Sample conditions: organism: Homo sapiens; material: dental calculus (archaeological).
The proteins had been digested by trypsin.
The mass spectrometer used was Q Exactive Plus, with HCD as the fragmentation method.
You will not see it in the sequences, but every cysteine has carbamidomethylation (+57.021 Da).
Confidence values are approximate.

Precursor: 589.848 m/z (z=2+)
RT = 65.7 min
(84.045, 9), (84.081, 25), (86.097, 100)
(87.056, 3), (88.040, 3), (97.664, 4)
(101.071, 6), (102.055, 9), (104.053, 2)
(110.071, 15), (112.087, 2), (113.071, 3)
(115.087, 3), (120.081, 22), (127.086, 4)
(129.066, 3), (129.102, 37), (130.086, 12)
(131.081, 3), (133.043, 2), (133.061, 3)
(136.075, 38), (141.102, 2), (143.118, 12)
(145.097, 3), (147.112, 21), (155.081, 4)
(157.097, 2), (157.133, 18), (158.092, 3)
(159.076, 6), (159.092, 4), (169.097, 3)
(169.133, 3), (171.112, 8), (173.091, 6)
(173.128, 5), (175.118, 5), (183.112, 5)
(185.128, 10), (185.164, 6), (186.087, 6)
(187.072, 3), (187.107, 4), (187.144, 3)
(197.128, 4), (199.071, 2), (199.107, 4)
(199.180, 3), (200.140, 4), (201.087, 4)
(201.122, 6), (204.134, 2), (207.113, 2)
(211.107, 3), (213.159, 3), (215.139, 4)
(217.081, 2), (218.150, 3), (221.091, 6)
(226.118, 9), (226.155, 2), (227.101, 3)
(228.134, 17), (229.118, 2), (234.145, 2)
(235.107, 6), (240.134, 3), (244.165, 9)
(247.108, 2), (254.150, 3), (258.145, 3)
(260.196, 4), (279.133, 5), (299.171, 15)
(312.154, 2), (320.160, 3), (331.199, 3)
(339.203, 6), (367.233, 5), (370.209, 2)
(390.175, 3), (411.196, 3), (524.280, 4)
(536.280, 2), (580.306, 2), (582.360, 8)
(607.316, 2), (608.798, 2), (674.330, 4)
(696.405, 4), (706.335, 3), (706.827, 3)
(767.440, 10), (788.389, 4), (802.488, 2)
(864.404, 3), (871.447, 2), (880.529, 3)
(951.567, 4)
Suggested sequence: INAIANPQLPK
Match confidence: 80%
Other possibilities: INALANPQLPK, 15%
The sequence fits with Ile and with Leu.
Peak identities (best match):
  84.045 imm Q-NH3
  84.081 imm K-NH3
  86.097 imm L/I
  87.056 imm N
  101.071 imm Q
  129.102 y1-H2O
  130.086 y1-NH3
  147.112 y1
  200.140 a2
  211.107 b2-NH3
  226.155 y2-H2O
  228.134 b2
  244.165 y2
  299.171 b3
  339.203 internal-PQL
  370.209 internal-NAIA
  411.196 internal-ANPQ
  580.306 b6-NH3
  582.360 y5
  696.405 y6
  767.440 y7
  880.529 y8
  951.567 y9